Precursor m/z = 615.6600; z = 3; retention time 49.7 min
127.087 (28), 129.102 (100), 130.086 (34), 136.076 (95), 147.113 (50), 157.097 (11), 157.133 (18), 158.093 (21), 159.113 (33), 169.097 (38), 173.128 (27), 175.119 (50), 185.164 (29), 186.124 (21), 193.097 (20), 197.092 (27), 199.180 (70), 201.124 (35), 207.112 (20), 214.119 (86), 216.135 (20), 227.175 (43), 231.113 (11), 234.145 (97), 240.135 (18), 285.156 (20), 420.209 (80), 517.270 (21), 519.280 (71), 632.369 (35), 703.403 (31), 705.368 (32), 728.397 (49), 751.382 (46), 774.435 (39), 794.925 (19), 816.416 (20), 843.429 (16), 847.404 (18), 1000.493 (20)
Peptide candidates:
1) VNAADRK[+43.0058]C[+57.0215]LAAIVGESK (90%)
Formula: C76H133N25O26S; Calculated mass: 1843.9574 Da; Explained intensity: 45%; Cleavages seen: 8 of 16; Protein: Protein sleepless (DPMN_165756, A0A9D4EVI0); Residues: 63-79; Taxon: Dreissena polymorpha; Neutral mass: 1843.958 Da; Order taken from the database: V1-N2, A4-L9, A11-I12, G14-E15
Explained peaks:
129.10,y1-H2O
130.09,y1-NH3
147.11,y1
157.10,internal-VG
186.12,a2
197.09,b2-NH3
214.12,b2
216.14,y2-H2O
234.15,y2
285.16,b3
420.21,y4
519.28,y5
703.40,y7
774.44,y8

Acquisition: Sample: Dreissena polymorpha. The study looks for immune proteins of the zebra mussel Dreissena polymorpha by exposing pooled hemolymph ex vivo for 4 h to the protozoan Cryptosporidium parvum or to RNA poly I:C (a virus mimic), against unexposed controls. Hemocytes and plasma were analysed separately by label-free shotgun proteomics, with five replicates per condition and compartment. Protein cleavage by trypsin. Data were collected on Q Exactive HF.